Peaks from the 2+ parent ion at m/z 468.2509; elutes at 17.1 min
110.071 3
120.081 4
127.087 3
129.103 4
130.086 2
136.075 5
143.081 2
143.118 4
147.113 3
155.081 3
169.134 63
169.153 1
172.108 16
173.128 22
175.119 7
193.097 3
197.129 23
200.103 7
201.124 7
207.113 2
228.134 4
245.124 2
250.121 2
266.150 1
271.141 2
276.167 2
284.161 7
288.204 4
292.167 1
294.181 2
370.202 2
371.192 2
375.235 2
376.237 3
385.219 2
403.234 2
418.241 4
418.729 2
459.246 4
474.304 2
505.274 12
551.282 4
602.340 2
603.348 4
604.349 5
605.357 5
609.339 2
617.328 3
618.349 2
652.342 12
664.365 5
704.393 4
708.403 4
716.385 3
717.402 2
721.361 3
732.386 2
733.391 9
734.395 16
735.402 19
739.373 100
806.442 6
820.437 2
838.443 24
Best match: PVSFSGVSR [99%]
PTMs: none; Monoisotopic mass: 934.4872 Da; Neutral mass: 934.487 Da
Explained peaks: 739.373 [y7]; 169.134 [a2]; 838.443 [y8]; 197.129 [b2]; 505.274 [y5]; 652.342 [y6]; 175.119 [y1]; 284.161 [b3]; 120.081 [immonium F]; 418.241 [y4]; 459.246 [p-H2O++]; 721.361 [y7-H2O]; 820.437 [y8-H2O]; 245.124 [y2-NH3]; 266.150 [b3-H2O]

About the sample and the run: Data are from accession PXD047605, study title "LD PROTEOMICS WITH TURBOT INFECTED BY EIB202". Organism: Scophthalmus maximus. Conditions of this sample: material: liver lipid droplets; time: 48 hours post-injection; treatment: PBS injection (control). Enzyme used for proteolysis: trypsin. Measured on Q Exactive HF (HCD).